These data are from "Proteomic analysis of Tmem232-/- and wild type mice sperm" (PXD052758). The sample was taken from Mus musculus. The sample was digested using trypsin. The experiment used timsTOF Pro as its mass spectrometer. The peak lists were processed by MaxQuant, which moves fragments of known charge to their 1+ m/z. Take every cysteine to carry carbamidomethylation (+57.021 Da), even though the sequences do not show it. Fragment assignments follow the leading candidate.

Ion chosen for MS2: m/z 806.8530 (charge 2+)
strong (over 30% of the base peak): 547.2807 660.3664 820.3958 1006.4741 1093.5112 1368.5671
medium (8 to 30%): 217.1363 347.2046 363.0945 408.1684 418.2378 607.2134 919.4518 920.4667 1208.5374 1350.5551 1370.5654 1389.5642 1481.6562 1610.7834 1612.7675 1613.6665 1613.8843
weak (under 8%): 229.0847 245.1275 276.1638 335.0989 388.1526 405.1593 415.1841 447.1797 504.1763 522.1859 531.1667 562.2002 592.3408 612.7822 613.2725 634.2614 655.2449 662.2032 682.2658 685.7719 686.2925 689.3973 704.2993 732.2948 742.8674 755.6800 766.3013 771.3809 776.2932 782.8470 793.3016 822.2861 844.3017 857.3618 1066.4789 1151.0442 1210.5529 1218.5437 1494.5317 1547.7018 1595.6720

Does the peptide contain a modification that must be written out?
No, nothing to report.

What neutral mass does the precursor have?
First m/z − 1.00728, then × 2: 1611.691 Da.

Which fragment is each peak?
[(276.16, "y2 +TR"), (347.20, "y3 +A"), (418.24, "y4 +A"), (547.28, "y5 +E"), (660.37, "y6 +I"), (820.40, "y7 +C"), (1006.47, "y8 +W"), (1093.51, "y9 +S"), (1208.54, "y10 +D"), (1368.57, "y11 +C"), (1481.66, "y12 +L"), (245.13, "b2 +ML"), (405.16, "b3 +C"), (607.21, "b5 +DS"), (793.30, "b6 +W"), (1350.56, "y11-H2O"), (217.14, "a2"), (363.09, "int(CDS)")]

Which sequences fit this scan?
MLCDSWCIEAATR, probability 99%

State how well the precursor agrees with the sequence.
The error is +4.4 ppm, given a calculated m/z of 806.8495.

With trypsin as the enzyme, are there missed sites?
No.